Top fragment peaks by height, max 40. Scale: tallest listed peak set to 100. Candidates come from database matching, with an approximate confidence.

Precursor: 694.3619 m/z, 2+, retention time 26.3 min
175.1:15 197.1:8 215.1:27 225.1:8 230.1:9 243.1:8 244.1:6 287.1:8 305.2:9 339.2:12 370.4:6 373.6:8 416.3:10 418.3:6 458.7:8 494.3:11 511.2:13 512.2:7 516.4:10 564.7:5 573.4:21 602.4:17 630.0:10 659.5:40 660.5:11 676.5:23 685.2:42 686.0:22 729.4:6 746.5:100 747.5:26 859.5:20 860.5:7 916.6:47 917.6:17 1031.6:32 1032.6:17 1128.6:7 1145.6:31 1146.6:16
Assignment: ELNDGLSGGEIKR
P(correct): 99%
Elemental formula: C57H98N18O22; Intensity explained: 82%; Precursor neutral mass: 1386.709 Da; Order not fixed by the main ion series: G9-E10, I11-K12
Annotation:
* 175.1 = y1
* 215.1 = a2
* 225.1 = b2-H2O
* 243.1 = b2
* 339.2 = b3-H2O
* 373.6 = y7²⁺
* 416.3 = y3
* 458.7 = y9²⁺
* 511.2 = b5-H2O
* 516.4 = y10²⁺
* 573.4 = y11²⁺
* 602.4 = y5
* 630.0 = y12²⁺
* 659.5 = y6
* 660.5 = y6 M+1
* 685.2 = prec-H2O²⁺
* 746.5 = y7
* 747.5 = y7 M+1
* 859.5 = y8
* 860.5 = y8 M+1
* 916.6 = y9
* 917.6 = y9 M+1
* 1031.6 = y10
* 1032.6 = y10 M+1
* 1128.6 = y11-NH3
* 1145.6 = y11
* 1146.6 = y11 M+1

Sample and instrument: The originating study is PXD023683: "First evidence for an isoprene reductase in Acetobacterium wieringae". Sample conditions: organism: enrichment culture (Acetobacterium wieringae and Comamonas sp.); material: cells; medium: H2/bicarbonate minimal medium; treatment: no isoprene; time: 10 days. The digest was prepared with trypsin. MS/MS on Orbitrap Fusion Lumos, fragmentation by HCD. MS2 resolution: low (0.5 m/z tolerance).